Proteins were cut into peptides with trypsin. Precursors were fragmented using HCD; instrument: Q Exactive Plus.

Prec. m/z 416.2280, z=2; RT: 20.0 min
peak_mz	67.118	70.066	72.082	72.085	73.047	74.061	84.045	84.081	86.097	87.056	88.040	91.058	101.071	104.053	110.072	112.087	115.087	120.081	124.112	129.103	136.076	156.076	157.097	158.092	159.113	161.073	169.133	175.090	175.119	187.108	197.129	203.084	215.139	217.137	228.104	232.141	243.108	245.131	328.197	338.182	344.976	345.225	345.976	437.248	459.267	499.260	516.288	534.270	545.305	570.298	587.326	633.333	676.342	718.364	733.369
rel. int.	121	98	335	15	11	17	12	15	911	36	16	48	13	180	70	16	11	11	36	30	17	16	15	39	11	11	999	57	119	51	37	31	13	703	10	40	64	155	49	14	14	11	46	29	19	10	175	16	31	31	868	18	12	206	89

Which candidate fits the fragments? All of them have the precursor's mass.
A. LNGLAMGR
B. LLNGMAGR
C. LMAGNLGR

LMAGNLGR, listed as C.

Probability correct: 0.99
Assignments:
86.097 L/I immonium
87.056 N immonium
104.053 M immonium
112.087 R-NH3 immonium
158.092 y1-NH3
175.090 internal MA-CO
175.119 y1
203.084 internal MA
217.137 a2
232.141 y2
243.108 internal AGN
245.131 b2
328.197 y3-NH3
345.225 y3
459.267 y4
499.260 y5-NH3
516.288 y5
570.298 y6-NH3
587.326 y6
718.364 y7